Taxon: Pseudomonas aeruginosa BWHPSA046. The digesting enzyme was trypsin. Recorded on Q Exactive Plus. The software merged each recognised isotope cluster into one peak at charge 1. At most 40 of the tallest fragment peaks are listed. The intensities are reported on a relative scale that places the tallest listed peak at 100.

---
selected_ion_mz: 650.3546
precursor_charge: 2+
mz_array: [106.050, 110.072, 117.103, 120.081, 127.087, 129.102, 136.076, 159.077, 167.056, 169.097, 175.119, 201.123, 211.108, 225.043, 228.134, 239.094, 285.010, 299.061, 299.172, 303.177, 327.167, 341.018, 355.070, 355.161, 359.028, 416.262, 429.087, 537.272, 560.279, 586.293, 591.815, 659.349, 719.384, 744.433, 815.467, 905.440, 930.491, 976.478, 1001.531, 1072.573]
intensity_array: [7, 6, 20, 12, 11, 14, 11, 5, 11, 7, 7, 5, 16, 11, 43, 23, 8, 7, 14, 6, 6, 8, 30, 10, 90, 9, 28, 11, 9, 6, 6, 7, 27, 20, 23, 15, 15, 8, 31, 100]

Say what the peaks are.
internal-AS: 159.077
y1: 175.119
b2-NH3: 211.108
b2: 228.134
b3: 299.172
y2: 303.177
y3: 416.262
y11-H2O²⁺: 591.815
y6: 744.433
y7: 815.467
y8: 930.491
y9: 1001.531
y10: 1072.573

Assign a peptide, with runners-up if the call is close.
VQAADASQLLQR (99%)

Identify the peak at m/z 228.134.
For m/z 228.134, the assignment is b2: the first 2 residues (VQ), charge 1+.

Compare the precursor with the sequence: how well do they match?
The theoretical value, m/z 650.3544, yields a relative error of +0.3 ppm.

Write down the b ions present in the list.
b2 and b3.

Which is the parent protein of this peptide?
Potassium-transporting ATPase ATP-binding subunit (kdpB, P57698), residues 649 to 660.